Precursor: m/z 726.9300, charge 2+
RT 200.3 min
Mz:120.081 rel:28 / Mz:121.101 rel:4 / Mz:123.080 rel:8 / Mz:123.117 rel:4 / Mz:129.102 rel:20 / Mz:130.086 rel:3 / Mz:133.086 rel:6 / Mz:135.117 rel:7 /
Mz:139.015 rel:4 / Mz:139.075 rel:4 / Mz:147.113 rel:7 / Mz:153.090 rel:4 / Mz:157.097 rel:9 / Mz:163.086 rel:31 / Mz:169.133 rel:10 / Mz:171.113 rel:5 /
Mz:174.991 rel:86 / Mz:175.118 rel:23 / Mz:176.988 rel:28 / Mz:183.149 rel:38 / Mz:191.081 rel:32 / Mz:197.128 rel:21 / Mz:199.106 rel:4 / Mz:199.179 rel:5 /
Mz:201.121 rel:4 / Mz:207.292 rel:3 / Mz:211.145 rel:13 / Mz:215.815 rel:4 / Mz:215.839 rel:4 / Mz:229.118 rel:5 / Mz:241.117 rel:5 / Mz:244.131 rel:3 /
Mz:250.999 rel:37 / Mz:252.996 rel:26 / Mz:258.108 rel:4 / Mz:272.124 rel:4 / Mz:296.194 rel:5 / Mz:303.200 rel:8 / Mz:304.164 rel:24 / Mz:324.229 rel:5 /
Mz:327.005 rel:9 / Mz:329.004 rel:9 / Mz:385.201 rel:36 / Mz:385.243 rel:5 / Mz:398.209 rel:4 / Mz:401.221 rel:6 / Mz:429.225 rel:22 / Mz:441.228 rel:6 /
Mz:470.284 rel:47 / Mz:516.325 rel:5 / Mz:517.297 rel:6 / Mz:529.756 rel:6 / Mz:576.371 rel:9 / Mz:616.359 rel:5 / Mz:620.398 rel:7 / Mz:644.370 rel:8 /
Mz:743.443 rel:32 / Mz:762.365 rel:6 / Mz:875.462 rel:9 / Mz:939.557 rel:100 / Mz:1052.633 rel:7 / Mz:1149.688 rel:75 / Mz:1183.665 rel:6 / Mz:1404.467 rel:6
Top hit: [Carbamyl]-FLPLPVVQLLDR
Certainty: 0.99
Modified residues: carbamylation on the N-terminus
Monoisotopic mass: 1451.8500 Da
Precursor error: -3.2 ppm
Explained intensity: 53%
Bonds covered: 7 of 11
From protein: All-trans-retinol 13,14-reductase (RETSAT, Q6NUM9)
Species: Homo sapiens
Residues whose order the peaks leave open: P5-V6, Q8-D11
Marked peaks: immonium F 120.08; a1 163.09; int. PV-CO 169.13; y1 175.12; int. LP-CO 183.15; b1 191.08; int. PV 197.13; int. LD-CO 201.12; int. LP 211.15; int. LD 229.12; int. PVV 296.19; b2 304.16; int. LPL 324.23; b3 401.22; y8++ 470.28; y5 644.37; y6 743.44; y8 939.56; y9 1052.63; y10 1149.69

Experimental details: The biological material was derived from Homo sapiens. The sample: run type: fraction series; strain: HEK293; material: cells; dose: 1 mg peptide; fraction: 01. Digestion was done with trypsin. Fragmentation by HCD.